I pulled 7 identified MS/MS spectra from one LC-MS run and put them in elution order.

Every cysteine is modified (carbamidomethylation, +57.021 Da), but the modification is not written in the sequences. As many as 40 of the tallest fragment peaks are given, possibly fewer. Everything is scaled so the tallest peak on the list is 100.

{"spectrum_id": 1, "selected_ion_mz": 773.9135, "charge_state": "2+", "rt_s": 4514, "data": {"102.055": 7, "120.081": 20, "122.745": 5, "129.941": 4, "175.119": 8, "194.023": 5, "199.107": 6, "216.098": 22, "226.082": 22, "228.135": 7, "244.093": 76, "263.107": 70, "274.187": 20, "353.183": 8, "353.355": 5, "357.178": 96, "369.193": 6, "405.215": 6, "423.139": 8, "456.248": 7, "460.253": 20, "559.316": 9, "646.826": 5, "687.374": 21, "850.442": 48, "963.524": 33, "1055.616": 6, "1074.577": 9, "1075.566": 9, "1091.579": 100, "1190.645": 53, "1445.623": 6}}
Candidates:
- NELVQLYQVGEVR (prob. 99%)
Fragment ions:
* 102.055 = immonium E
* 175.119 = y1
* 216.098 = a2
* 226.082 = b2-H2O
* 228.135 = int VQ
* 244.093 = b2
* 274.187 = y2
* 357.178 = b3
* 405.215 = int QLY
* 456.248 = b4
* 460.253 = y4
* 559.316 = y5
* 687.374 = y6
* 850.442 = y7
* 963.524 = y8
* 1074.577 = y9-NH3
* 1091.579 = y9
* 1190.645 = y10

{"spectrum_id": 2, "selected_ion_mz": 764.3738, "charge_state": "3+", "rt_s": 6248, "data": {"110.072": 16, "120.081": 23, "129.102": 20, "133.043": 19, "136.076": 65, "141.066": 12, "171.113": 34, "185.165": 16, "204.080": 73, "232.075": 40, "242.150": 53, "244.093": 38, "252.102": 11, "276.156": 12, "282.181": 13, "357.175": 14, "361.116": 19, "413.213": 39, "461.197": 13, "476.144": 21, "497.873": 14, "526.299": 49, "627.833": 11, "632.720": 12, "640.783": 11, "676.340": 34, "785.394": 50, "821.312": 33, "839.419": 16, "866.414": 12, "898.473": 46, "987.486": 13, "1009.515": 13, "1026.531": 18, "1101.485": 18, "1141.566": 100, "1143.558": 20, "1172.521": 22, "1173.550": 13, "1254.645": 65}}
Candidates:
- CAEDYLSVVLN[Deamidated]QLCVLHEK (prob. 95%)
Fragment ions:
* 110.072 = immonium H
* 129.102 = y1-H2O
* 133.043 = a1
* 136.076 = immonium Y
* 204.080 = a2
* 232.075 = b2
* 242.150 = int QL
* 244.093 = int N[Deamidated]Q
* 276.156 = y2
* 357.175 = int LN[Deamidated]Q
* 361.116 = b3
* 413.213 = y3
* 476.144 = b4
* 526.299 = y4
* 627.833 = y10++
* 785.394 = y6
* 821.312 = b7-H2O
* 898.473 = y7
* 1009.515 = y8-NH3
* 1026.531 = y8
* 1141.566 = y9
* 1254.645 = y10

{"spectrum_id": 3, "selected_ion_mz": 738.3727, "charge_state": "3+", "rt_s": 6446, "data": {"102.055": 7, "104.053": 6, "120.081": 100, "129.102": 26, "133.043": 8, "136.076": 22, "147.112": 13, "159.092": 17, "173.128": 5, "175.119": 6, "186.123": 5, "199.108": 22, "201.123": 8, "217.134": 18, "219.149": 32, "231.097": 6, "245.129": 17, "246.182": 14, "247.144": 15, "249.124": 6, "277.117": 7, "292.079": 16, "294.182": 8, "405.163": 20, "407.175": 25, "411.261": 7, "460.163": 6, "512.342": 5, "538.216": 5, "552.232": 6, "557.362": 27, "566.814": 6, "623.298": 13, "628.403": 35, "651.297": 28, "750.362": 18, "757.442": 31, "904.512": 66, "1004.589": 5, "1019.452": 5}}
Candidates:
- FVCMLVTEDNVFEAPTIVK selected as M+1 (prob. 90%)
Fragment ions:
* 102.055 = immonium E
* 104.053 = immonium M
* 120.081 = immonium F
* 129.102 = y1-H2O
* 133.043 = immonium C(cam)
* 147.112 = y1
* 173.128 = int VT-CO
* 199.108 = int PT
* 201.123 = int VT
* 219.149 = a2
* 231.097 = int TE
* 246.182 = y2
* 247.144 = b2
* 249.124 = int FE-CO
* 277.117 = int FE
* 292.079 = int CM
* 405.163 = int CML
* 407.175 = b3
* 411.261 = int PTIV
* 460.163 = int TEDN
* 538.216 = b4
* 557.362 = y5
* 623.298 = a5
* 628.403 = y6
* 651.297 = b5
* 750.362 = b6
* 757.442 = y7
* 904.512 = y8

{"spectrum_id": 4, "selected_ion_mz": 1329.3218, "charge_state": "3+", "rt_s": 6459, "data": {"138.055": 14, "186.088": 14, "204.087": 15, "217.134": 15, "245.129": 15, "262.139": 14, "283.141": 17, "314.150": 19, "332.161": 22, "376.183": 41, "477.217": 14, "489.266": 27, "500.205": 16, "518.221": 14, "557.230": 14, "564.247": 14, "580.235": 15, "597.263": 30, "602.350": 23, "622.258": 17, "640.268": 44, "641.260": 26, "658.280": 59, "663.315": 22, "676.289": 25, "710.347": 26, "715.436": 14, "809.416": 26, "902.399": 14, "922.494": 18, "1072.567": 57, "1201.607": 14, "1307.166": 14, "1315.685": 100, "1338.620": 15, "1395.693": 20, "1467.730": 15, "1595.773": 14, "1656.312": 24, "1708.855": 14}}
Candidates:
- SSGTGQGTPFSYSVPGQANEIVLLEAGHEPMELLINDK (prob. 90%)
Fragment ions:
* 186.088 = int GQ
* 217.134 = int PF-CO
* 245.129 = int PF
* 262.139 = y2
* 283.141 = int PGQ
* 314.150 = int PFS-H2O
* 332.161 = int PFS
* 376.183 = y3
* 489.266 = y4
* 500.205 = b6-H2O
* 518.221 = b6
* 557.230 = b7-H2O
* 597.263 = int PGQANE
* 602.350 = y5
* 658.280 = b8-H2O
* 676.289 = b8
* 715.436 = y6
* 902.399 = b10-H2O
* 1072.567 = y9
* 1201.607 = y10
* 1307.166 = y24-NH3++
* 1315.685 = y24++
* 1395.693 = y12
* 1595.773 = y14
* 1708.855 = y15

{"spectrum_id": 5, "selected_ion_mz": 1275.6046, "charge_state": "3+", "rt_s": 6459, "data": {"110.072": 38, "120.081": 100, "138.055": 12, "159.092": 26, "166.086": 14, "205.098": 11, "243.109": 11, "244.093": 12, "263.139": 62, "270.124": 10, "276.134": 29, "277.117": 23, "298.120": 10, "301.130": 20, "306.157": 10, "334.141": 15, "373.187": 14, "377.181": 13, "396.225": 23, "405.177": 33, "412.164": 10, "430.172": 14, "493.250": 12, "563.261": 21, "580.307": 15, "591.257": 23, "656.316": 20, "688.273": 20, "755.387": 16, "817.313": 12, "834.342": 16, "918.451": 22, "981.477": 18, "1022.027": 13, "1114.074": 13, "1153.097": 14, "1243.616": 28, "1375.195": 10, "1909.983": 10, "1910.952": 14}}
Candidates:
- AGFEWNEDGAGTTPSPGLQPAHLTFPLDYHLNQPF (prob. 90%)
Fragment ions:
* 110.072 = immonium H
* 120.081 = immonium F
* 159.092 = immonium W
* 166.086 = y1
* 205.098 = int GF
* 243.109 = int NQ
* 244.093 = int NE
* 263.139 = y2
* 276.134 = b3
* 277.117 = int FE
* 301.130 = int WN
* 306.157 = int PAH
* 334.141 = int GFE
* 373.187 = y3-H2O
* 377.181 = a4
* 396.225 = int PGLQ
* 405.177 = b4
* 412.164 = int EWN-H2O
* 430.172 = int EWN
* 493.250 = int HLNQ
* 563.261 = a5
* 580.307 = int PSPGLQ
* 591.257 = b5
* 688.273 = b6-NH3
* 755.387 = y6
* 817.313 = b7-NH3
* 834.342 = b7
* 918.451 = y7
* 1153.097 = y20++
* 1243.616 = y10

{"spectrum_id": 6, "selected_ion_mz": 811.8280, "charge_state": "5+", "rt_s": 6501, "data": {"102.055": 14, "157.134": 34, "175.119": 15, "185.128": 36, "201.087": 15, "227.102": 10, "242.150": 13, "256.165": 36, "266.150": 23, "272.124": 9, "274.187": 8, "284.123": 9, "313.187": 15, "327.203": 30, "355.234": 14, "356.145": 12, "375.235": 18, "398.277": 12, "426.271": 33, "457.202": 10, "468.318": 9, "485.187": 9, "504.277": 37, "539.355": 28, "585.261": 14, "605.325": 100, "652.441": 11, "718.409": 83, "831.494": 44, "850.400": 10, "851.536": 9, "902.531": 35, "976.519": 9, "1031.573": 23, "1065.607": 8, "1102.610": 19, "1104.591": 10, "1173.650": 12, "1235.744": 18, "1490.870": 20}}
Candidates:
- ALAAVLLQALDRPASPPAPSGSQQGPEEEAAEALLTETVR selected as M+1 (prob. 90%)
Fragment ions:
* 102.055 = immonium E
* 157.134 = a2
* 175.119 = y1
* 185.128 = b2
* 201.087 = int EA
* 227.102 = int PE
* 242.150 = int LQ
* 256.165 = b3
* 266.150 = int PPA
* 272.124 = int EAA
* 274.187 = y2
* 284.123 = int GPE
* 313.187 = int LQA
* 327.203 = b4
* 355.234 = int LLQ
* 356.145 = int PEE
* 375.235 = y3
* 398.277 = a5
* 426.271 = b5
* 457.202 = int PSGSQ
* 485.187 = int PEEE
* 504.277 = y4
* 539.355 = b6
* 585.261 = int PSGSQQ
* 605.325 = y5
* 652.441 = b7
* 718.409 = y6
* 831.494 = y7
* 851.536 = b9
* 902.531 = y8
* 1031.573 = y9
* 1102.610 = y10
* 1173.650 = y11
* 1235.744 = b12
* 1490.870 = b15

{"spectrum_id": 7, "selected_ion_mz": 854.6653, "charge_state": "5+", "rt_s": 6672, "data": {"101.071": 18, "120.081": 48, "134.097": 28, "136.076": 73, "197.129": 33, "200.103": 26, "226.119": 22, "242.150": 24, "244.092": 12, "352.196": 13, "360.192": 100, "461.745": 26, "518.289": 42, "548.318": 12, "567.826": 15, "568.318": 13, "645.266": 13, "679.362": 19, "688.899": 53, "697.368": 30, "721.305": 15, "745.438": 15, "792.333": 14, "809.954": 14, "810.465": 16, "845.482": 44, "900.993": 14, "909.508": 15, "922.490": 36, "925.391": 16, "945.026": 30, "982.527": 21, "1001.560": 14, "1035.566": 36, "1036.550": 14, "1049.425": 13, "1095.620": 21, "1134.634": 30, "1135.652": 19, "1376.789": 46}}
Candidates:
- TIHLTMPQLVLQGSYDLQDLLAQAELPAILHTELNLQK selected as M+1 (prob. 85%)
Fragment ions:
* 101.071 = immonium Q
* 136.076 = immonium Y
* 197.129 = b2-H2O
* 200.103 = int AQ
* 226.119 = int PQ
* 242.150 = int QL
* 244.092 = int QD
* 352.196 = b3
* 461.745 = b8++
* 518.289 = b9++
* 548.318 = y9++
* 567.826 = b10++
* 679.362 = b6-H2O
* 688.899 = y12++
* 697.368 = b6
* 745.438 = y13++
* 809.954 = y14++
* 845.482 = y7
* 900.993 = y16-NH3++
* 909.508 = y16++
* 922.490 = b8
* 945.026 = y17++
* 982.527 = y8
* 1001.560 = y18++
* 1035.566 = b9
* 1095.620 = y9
* 1134.634 = b10
* 1376.789 = y12

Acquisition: The sample was prepared from Homo sapiens. CSF proteins reduced (DTT), alkylated (iodoacetamide), trypsin digested; nanoUPLC C18 HSS T3 column, 120 min gradient; Q Exactive DDA Top12; Progenesis label-free quantification, Mascot search. The sample: material: cerebrospinal fluid; method: label-free nanoLC-MS/MS, Q Exactive DDA Top12. The fragments were produced by HCD.